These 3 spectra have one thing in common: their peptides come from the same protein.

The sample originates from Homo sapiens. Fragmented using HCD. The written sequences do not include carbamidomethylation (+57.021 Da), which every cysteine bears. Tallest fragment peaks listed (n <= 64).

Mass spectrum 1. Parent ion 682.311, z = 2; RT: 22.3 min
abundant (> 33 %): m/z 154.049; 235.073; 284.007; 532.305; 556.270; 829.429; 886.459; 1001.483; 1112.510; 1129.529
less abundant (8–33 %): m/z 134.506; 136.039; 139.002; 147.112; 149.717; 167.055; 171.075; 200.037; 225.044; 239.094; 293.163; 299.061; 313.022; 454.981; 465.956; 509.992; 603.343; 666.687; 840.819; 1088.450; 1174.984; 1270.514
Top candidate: SM[Oxidation]QDGPEAGQTVK
Certainty: 99%
Fragment annotation:
y1: 147.112
b2-CH4SO: 171.075
b2: 235.073
y5: 532.305
y11-H2O(2+): 556.270
y6: 603.343
y8: 829.429
y9: 886.459
y10: 1001.483
y11-NH3: 1112.510

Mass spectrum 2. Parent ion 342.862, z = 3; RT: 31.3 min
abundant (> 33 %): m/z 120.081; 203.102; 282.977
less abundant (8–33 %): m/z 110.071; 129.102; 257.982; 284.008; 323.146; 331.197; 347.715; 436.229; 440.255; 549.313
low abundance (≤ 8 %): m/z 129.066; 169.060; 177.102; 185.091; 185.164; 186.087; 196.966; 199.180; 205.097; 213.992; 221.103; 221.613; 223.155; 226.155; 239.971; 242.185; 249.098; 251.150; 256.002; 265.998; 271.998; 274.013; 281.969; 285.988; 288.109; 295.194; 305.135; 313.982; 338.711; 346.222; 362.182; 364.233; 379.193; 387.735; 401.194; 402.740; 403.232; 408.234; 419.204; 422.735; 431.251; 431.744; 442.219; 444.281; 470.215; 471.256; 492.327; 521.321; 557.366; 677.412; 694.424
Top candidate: FGQHLIKPS
Certainty: 99%
Fragment annotation:
imm H: 110.071
imm F: 120.081
a2: 177.102
y2-H2O: 185.091
int. GQ: 186.087
y2: 203.102
b2: 205.097
int. HL-CO: 223.155
int. KP: 226.155
int. IK: 242.185
int. HL: 251.150
int. GQH: 323.146
y3: 331.197
y6-H2O(2+): 338.711
y6(2+): 347.715
int. HLI: 364.233
y7-H2O(2+): 402.740
y7-NH3(2+): 403.232
y8-H2O(2+): 431.251
y8-NH3(2+): 431.744
int. GQHL: 436.229
y8(2+): 440.255
a4: 442.219
y4: 444.281
b4: 470.215
int. HLIK: 492.327
y5: 557.366
y6: 694.424

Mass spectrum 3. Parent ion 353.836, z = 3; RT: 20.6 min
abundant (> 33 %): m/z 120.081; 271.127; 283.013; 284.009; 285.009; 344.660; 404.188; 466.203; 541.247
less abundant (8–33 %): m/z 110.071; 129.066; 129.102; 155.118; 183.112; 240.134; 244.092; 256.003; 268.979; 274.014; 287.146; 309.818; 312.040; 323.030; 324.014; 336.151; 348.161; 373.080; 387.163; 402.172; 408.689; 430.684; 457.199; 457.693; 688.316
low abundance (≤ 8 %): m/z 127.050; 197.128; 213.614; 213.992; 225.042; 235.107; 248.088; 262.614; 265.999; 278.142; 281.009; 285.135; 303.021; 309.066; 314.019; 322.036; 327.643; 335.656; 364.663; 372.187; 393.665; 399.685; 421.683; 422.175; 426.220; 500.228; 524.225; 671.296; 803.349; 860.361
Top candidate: KAGDFHRND
Certainty: 99%
Fragment annotation:
imm H: 110.071
b3-H2O(2+): 120.081
int. AG: 129.066
b2-NH3: 183.112
b3-NH3: 240.134
int. AGD: 244.092
y2: 248.088
y4-NH3(2+): 262.614
y4(2+): 271.127
int. FH: 285.135
y5-H2O(2+): 335.656
y5-NH3(2+): 336.151
y5(2+): 344.660
p-NH3(3+): 348.161
b4: 372.187
y3-NH3: 387.163
y6-NH3(2+): 393.665
y6(2+): 402.172
y3: 404.188
y7-H2O(2+): 421.683
y7-NH3(2+): 422.175
y7(2+): 430.684
y8-H2O(2+): 457.199
y8-NH3(2+): 457.693
y8(2+): 466.203
y4-NH3: 524.225
y4: 541.247
y5: 688.316
y7: 860.361

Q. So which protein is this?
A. Bis(5'-adenosyl)-triphosphatase (FHIT, P49789).

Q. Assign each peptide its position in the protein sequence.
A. FGQHLIKPS (5-13), SMQDGPEAGQTVK (81-93), KAGDFHRND (103-111).

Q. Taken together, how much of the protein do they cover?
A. Coverage = 31/147 residues = 21%.